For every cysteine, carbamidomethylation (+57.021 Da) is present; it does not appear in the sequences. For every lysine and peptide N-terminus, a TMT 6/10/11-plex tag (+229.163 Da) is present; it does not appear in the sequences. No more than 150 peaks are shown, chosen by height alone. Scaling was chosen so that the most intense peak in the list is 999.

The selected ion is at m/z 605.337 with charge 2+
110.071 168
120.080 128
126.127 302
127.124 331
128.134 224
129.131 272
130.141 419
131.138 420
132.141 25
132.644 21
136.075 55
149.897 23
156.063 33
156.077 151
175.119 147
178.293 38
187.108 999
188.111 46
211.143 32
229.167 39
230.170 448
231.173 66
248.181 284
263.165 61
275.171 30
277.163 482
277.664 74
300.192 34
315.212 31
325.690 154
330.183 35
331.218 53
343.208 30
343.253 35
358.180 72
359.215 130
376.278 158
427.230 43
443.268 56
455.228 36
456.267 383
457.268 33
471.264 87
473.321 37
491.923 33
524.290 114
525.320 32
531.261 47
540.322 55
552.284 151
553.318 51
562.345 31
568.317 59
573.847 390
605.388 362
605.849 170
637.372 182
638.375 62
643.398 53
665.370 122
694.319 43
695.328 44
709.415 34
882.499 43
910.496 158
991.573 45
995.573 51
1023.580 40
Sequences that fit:
#1 EPPPPYLPA [0.95]
Molecular formula: C56[13C]4H89N10[15N]O15
Theoretical neutral mass: 1208.6644 Da
Explained intensity: 57%
Bonds covered: 5 of 8
What each peak is: y2 at 187.108; y3 at 300.192; b1 at 359.215; b2 at 456.267; b3 at 553.318; b6 at 910.496; b7 at 1023.580; a1 at 331.218; a3 at 525.320; a6 at 882.499; a7 at 995.573; int PPY at 358.180; int PPPY at 455.228; int PPYL at 471.264; int PPPPY at 552.284; int PPPYL at 568.317; int PPPPYL at 665.370; Imm-Y at 136.075; tag ion at 230.170; reporter at 126.127; reporter at 127.124; reporter at 128.134; reporter at 129.131; reporter at 130.141; reporter at 131.138; reporter 13C at 132.141; y2 13C at 188.111; tag ion 13C at 231.173; b2 13C at 457.268

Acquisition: Organisms in this study: Homo sapiens and Mus musculus. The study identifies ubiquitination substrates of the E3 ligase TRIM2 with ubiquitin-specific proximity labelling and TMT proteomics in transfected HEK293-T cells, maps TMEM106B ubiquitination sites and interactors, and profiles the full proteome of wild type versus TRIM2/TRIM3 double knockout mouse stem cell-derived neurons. enzyme=trypsin. Fragmentation method: HCD.